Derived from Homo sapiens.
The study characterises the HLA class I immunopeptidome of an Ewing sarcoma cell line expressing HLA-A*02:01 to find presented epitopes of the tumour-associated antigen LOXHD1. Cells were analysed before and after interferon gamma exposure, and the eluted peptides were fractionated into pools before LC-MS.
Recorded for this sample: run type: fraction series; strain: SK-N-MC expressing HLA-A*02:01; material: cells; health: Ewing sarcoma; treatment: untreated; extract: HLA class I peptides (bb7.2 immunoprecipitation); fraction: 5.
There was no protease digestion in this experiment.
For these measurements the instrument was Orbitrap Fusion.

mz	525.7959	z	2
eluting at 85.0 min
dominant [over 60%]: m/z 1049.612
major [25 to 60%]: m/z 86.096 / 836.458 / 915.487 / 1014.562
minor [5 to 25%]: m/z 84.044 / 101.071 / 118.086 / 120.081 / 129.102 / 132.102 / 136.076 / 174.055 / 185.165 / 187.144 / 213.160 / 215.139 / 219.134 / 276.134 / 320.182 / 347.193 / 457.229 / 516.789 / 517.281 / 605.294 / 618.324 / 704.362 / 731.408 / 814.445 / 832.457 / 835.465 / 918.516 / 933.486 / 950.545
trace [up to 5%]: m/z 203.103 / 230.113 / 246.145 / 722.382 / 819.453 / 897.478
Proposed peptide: LTFQQITTV
Match confidence: near certain, 99%
Modified residues: none; Calculated mass: 1049.5757 Da; Precursor mass error: +1.5 ppm; Matched intensity: 50%; Cleavages seen: 5 of 8; Protein's organism: Homo sapiens; Order not fixed by the main ion series: L1-T2, F3-Q5
Ion assignments:
mz,ion
84.044,Q-NH3 immonium
86.096,L/I immonium
101.071,Q immonium
118.086,y1
120.081,F immonium
187.144,a2
203.103,int TT
215.139,b2
219.134,y2
276.134,int FQ
320.182,y3
516.789,p-H2O++
517.281,p-NH3++
618.324,b5
731.408,b6
814.445,b7-H2O
832.457,b7
836.458,y7
915.487,b8-H2O